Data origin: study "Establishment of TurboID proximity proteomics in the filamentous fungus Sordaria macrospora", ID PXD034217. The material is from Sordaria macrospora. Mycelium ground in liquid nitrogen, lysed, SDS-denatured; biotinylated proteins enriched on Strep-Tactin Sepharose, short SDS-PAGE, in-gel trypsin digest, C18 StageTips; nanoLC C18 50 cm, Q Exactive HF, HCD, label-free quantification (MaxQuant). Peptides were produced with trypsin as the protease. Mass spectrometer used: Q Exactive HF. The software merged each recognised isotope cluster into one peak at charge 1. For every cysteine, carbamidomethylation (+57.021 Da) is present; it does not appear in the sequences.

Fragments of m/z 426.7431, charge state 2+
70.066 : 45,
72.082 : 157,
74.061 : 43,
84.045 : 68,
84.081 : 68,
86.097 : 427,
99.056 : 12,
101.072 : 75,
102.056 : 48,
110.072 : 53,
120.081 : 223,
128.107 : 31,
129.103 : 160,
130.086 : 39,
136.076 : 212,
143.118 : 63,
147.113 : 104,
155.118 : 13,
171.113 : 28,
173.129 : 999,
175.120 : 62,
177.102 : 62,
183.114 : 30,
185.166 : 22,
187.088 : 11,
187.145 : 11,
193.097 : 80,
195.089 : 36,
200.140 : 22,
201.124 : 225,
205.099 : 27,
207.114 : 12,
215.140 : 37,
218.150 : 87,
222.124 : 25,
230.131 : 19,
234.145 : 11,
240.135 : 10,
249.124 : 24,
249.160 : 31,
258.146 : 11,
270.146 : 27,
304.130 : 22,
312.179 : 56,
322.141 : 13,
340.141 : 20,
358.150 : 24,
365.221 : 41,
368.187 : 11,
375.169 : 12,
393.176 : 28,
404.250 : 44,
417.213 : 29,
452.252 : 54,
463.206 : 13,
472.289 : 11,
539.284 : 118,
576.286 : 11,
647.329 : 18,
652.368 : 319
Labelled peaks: 72.08 -> imm(V) | 74.06 -> a1 | 84.08 -> imm(K-NH3) | 86.10 -> imm(L/I) | 120.08 -> imm(F) | 129.10 -> y1-H2O | 130.09 -> y1-NH3 | 147.11 -> y1 | 173.13 -> a2 | 183.11 -> b2-H2O | 200.14 -> y2-H2O | 201.12 -> b2 | 218.15 -> y2 | 270.15 -> y5^2 | 304.13 -> SSF-H2O internal | 322.14 -> SSF internal | 365.22 -> y3 | 393.18 -> SSFA internal | 452.25 -> y4 | 539.28 -> y5 | 652.37 -> y6
Likeliest peptide: TVLSSFAK, 99%
Chemical formula: C39H65N9O12
Monoisotopic mass: 851.4753 Da
Cleavages seen: 6 of 7
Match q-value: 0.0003
From protein: PCI domain-containing protein (SMACR_02340, A0A8S8ZYV4)
Position in protein: 76-83